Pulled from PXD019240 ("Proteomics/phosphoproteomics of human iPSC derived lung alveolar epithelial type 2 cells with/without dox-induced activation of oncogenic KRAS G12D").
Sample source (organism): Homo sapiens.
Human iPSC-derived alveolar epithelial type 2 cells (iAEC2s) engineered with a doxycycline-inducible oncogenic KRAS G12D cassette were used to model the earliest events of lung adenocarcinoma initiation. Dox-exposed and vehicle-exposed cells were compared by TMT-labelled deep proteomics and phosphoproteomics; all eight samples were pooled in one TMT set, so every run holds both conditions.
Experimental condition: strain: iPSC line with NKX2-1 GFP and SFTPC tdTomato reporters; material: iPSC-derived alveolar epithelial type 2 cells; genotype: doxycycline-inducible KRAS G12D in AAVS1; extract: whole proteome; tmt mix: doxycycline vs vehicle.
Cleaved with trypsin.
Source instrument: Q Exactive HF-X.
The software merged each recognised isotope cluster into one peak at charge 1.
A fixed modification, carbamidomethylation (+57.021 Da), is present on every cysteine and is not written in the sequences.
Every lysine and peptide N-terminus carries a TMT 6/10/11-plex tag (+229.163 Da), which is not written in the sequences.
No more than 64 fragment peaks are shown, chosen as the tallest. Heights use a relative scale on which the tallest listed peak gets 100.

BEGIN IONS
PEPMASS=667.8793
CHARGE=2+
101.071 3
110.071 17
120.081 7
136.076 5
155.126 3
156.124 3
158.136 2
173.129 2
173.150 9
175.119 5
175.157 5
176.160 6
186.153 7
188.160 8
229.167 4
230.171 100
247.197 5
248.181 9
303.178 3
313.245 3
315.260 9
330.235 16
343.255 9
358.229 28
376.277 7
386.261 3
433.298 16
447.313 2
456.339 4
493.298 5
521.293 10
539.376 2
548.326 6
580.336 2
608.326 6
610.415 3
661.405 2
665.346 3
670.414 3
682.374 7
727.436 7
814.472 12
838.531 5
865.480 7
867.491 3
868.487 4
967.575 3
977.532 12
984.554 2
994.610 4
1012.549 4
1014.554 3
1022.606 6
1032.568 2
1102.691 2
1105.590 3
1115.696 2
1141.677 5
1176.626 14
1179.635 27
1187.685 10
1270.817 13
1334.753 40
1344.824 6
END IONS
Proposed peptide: QYSGKFF [near certain]
Modifications: only the fixed ones
Elemental formula: C59[13C]8H97N11[15N]2O15
Explained intensity: 49%
Bond coverage: 5 of 6
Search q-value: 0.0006
Protein: Heterogeneous nuclear ribonucleoprotein K (HNRNPK, P61978)
Location: 457-463
Measured neutral mass: 1333.744 Da
Order taken from the database: none
Assignments:
101.07: imm Q
120.08: imm F
136.08: imm Y
230.17: intact tag
330.24: a1
358.23: b1
493.30: a2
521.29: b2
580.34: a3
608.33: b3
665.35: b4
670.41: y3
727.44: y4
814.47: y5
977.53: y6
994.61: a5
1022.61: b5
1334.75: prec